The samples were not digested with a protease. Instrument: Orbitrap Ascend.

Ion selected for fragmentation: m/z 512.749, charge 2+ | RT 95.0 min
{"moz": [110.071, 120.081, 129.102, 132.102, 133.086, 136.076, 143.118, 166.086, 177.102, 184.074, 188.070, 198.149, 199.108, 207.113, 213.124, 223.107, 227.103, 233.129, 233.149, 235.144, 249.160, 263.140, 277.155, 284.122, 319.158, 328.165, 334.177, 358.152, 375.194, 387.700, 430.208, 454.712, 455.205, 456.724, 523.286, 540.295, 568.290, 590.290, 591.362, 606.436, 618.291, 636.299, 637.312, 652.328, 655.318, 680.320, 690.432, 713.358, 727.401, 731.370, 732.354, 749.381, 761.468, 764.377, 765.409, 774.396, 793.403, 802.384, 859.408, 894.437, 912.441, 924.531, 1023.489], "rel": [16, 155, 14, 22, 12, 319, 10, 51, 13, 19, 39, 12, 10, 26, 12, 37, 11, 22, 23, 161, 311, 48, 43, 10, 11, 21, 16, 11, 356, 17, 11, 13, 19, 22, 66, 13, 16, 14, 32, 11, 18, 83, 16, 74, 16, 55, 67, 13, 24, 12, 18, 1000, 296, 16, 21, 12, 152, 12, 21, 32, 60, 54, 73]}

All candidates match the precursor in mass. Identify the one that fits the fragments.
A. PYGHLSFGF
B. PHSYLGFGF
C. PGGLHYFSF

It's A: PYGHLSFGF. b and y ion matches: 10 for A, 7 for B and 3 for C.

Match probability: 0.99
Fragment assignments: 110.071 = immonium H; 120.081 = immonium F; 136.076 = immonium Y; 166.086 = y1; 223.107 = y2; 233.129 = a2; 319.158 = b6-18^2; 328.165 = b6^2; 430.208 = b8^2; 455.205 = b4; 540.295 = a5; 568.290 = b5; 637.312 = b6-18; 655.318 = b6; 764.377 = y7; 774.396 = a7; 802.384 = b7; 859.408 = b8